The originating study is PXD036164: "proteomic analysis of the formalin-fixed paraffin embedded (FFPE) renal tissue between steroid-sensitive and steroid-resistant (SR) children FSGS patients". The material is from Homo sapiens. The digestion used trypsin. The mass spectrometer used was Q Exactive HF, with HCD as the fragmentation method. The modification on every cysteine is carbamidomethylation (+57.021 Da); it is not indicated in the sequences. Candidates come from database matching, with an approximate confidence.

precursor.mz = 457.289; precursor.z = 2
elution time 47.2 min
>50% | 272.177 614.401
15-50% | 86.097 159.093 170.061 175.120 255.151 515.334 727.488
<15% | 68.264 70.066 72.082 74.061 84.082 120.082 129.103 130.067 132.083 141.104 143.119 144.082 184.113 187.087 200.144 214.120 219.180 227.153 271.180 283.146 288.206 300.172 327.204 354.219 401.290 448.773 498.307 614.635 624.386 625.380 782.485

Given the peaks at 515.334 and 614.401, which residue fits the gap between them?
The observed gap, 99.067, agrees with the residue mass of valine (V), 99.068.

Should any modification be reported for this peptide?
No.

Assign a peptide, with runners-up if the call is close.
#1 WIVNLIR [high, 99%]

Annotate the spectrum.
[(614.401, "y5"), (272.177, "a2"), (159.093, "imm. W"), (86.097, "imm. L/I"), (727.488, "y6"), (515.334, "y4"), (175.120, "y1"), (72.082, "imm. V"), (300.172, "b2"), (327.204, "int(IVN)"), (448.773, "precursor-NH3 2+"), (214.120, "int(VN)"), (498.307, "y4-NH3"), (401.290, "y3"), (288.206, "y2"), (271.180, "y2-NH3")]

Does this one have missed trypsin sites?
Missed sites: 0.